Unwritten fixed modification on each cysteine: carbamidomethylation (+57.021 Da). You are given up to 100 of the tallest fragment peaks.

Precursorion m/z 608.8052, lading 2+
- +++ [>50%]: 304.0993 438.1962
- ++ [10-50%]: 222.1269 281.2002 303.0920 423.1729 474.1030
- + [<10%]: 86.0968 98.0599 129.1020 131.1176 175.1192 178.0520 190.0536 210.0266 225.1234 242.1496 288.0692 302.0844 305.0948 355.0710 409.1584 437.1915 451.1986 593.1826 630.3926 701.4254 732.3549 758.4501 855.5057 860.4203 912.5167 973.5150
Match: [+42.0106]-M[+15.9949]DGPGASAVVVR (90%)
Modifications: acetylation on the N-terminus and oxidation on M1; Theoretical neutral mass: 1215.5918 Da; Bond coverage: 7 of 11; Source protein: SH3 and multiple ankyrin repeat domains protein 3 (Shank3, Q4ACU6); Organism: Mus musculus; Neutral mass: 1215.596 Da
Ion assignments: 190.0536 = b1, 175.1192 = y1, 630.3926 = y6, 758.4501 = y8, 855.5057 = y9, 701.4254 = y7, 912.5167 = y10

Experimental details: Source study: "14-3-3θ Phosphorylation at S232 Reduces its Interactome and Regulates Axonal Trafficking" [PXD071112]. The sample was sourced from Mus musculus. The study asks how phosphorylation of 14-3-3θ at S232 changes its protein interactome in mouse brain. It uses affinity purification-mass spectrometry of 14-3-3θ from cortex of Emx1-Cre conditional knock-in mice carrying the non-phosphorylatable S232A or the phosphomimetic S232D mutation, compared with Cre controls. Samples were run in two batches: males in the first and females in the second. Recorded for this sample: material: cerebral cortex; genotype: Cre control; sex: male; time: 3 months of age; extract: anti-14-3-3θ immunoprecipitation. The enzyme used for digestion was trypsin. Acquisition: HCD on LTQ Orbitrap Velos.